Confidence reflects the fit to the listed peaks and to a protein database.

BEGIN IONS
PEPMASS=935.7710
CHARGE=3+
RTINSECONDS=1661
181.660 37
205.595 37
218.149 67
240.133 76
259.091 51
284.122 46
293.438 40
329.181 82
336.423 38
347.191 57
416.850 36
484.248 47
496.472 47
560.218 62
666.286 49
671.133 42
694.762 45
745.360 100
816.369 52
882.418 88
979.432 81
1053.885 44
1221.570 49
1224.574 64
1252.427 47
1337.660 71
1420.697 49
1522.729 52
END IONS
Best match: ATEEEKQYQITM[+15.9949]LDNLHNFHEAK (fairly high, 90%)
PTMs: oxidation on M12; Formula: C121H185N33O42S; Error: -5.8 ppm; Cleavages seen: 10 of 22; Organism: Flavobacterium johnsoniae; Order not shown by the fragments: A1-E5, K6-Q7, Q9-M12, D14-L16, N18-F19, A22-K23
Interpreted peaks: 745.36 y6; 882.42 y7; 329.18 y3-H2O; 979.43 b8; 1337.66 y11; 218.15 y2; 1224.57 y10; 560.22 b5; 347.19 y3; 816.37 b7; 259.09 int EE; 1420.70 y12-CH4SO; 484.25 y4; 284.12 b3-H2O

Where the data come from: This one is from Flavobacterium johnsoniae UW101. Sample details: strain: UW101; material: soluble fraction; extract: SDS-PAGE gel bands, trypsin digest. Proteins were cut into peptides with trypsin. Spectra from Orbitrap Fusion Lumos.